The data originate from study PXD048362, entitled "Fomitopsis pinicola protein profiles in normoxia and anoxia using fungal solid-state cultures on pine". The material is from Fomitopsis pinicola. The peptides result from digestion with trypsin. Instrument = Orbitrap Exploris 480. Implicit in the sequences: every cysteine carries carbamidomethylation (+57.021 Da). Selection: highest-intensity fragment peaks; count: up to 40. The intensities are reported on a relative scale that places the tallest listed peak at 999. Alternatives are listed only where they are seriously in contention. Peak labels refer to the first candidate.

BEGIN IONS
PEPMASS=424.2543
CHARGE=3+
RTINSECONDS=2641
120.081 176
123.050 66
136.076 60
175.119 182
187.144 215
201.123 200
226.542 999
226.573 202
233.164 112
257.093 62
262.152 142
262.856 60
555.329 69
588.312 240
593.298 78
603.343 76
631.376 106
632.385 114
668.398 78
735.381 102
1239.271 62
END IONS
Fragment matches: 175.119 y1, 262.152 y2, 603.343 y5, 555.329 b5, 668.398 b6
Top hit: RPLSTIILDSR, 90%
Mods: none
Chemical formula: C55H99N17O17
Calculated mass: 1269.7405 Da
Precursor error: +0.5 ppm
Backbone bonds with an ion: 4 of 10
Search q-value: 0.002
Source protein: AAA+ ATPase domain-containing protein (FOMPIDRAFT_1118749, S8EBE9)
Position in protein: 217-227
Precursor neutral mass: 1269.741 Da
Order not shown by the fragments: R1-T5, I7-D9